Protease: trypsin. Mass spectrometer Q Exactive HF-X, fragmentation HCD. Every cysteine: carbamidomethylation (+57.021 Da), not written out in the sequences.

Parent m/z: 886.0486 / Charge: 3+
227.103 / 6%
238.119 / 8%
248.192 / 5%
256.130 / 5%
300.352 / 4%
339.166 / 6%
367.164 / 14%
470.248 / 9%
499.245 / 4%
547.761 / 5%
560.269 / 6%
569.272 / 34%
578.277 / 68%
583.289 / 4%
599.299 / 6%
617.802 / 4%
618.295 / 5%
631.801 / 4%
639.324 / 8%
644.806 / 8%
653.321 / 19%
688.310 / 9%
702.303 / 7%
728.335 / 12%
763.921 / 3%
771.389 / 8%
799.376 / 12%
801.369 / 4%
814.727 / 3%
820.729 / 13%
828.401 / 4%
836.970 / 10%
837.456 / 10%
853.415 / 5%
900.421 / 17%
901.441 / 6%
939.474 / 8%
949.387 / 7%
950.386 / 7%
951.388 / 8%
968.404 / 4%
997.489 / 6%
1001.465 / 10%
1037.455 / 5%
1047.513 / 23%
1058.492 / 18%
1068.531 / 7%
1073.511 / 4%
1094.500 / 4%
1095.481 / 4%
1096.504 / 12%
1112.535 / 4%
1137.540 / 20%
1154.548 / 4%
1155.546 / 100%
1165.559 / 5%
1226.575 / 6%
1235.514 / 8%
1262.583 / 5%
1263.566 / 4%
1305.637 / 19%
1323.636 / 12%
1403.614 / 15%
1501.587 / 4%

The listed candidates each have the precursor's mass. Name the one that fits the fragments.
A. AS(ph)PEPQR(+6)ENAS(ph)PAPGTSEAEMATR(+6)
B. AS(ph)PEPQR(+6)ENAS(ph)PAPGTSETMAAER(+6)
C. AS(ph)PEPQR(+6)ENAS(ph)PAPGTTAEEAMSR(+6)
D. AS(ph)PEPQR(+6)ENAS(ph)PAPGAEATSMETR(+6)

C fits best. The b and y ions that match come to 9 for A, 10 for B, 13 for C and 8 for D.

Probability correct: 0.99
Annotation:
m/z 227.103: int PE
m/z 238.119: b3-H3PO4
m/z 256.130: int PGT
m/z 367.164: b4-H3PO4
m/z 470.248: y4
m/z 499.245: b9-H3PO4(2+)
m/z 569.272: y11-H2O(2+)
m/z 578.277: y11(2+)
m/z 599.299: y5
m/z 653.321: y13-H2O(2+)
m/z 702.303: b13-H3PO4(2+)
m/z 728.335: y6
m/z 799.376: y7
m/z 900.421: y8
m/z 997.489: b9-H3PO4
m/z 1001.465: y9
m/z 1047.513: y20-H3PO4(2+)
m/z 1058.492: y10
m/z 1068.531: b10-H3PO4
m/z 1096.504: y20(2+)
m/z 1137.540: y11-H2O
m/z 1155.546: y11
m/z 1226.575: y12
m/z 1235.514: b11-H3PO4
m/z 1305.637: y13-H2O
m/z 1323.636: y13
m/z 1403.614: b13-H3PO4
m/z 1501.587: b13